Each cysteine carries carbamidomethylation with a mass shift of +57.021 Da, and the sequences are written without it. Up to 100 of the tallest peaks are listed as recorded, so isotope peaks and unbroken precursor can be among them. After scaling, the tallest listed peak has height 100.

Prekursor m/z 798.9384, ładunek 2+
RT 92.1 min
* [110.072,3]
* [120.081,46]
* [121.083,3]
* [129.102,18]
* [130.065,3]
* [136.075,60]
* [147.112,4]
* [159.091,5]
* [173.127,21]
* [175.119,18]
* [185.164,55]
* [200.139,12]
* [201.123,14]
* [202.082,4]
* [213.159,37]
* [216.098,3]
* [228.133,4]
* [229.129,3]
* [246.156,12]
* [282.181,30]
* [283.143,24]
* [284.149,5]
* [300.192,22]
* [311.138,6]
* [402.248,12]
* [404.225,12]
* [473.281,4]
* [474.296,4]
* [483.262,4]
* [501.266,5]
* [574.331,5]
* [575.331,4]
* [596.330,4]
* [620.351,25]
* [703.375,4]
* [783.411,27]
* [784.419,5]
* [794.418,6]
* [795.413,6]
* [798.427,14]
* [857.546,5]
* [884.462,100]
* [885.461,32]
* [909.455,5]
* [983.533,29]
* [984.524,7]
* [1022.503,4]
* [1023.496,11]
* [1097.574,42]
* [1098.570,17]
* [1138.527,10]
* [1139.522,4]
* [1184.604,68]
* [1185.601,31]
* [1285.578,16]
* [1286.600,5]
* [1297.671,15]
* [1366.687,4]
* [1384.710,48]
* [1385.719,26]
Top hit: LVSLSNVTYFAGVAR - 99%
PTMs: none; Molecular formula: C73H117N19O21; Calculated monoisotopic mass: 1595.8671 Da; Precursor mass error: -3.1 ppm; Explained intensity: 81%; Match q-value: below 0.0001; Order not shown by the fragments: L1-V2, G12-V13
Peak identities:
120.08 → imm. F
121.08 → imm. F isotope
136.08 → imm. Y
173.13 → int(SL-CO)
175.12 → y1
185.16 → a2
201.12 → int(SL)
202.08 → int(SN)
213.16 → b2
228.13 → int(AGV)
229.13 → y2-NH3
246.16 → y2
282.18 → b3-H2O
283.14 → int(YF-CO)
284.15 → int(YF-CO) isotope
300.19 → b3
311.14 → int(YF)
402.25 → y4
473.28 → y5
483.26 → y9-H2O++
620.35 → y6
783.41 → y7
784.42 → y7 isotope
884.46 → y8
885.46 → y8 isotope
983.53 → y9
1097.57 → y10
1098.57 → y10 isotope
1184.60 → y11
1185.60 → y11 isotope
1384.71 → y13
1385.72 → y13 isotope

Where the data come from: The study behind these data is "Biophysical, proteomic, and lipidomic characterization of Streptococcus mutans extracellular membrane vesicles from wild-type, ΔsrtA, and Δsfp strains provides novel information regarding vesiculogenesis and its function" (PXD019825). The sample under study is from Streptococcus mutans serotype C. Sample conditions: material: cytoplasmic membrane; medium: Terleckyj defined medium; genotype: srtA deletion. The proteins were cleaved with trypsin. Recorded on Q Exactive HF.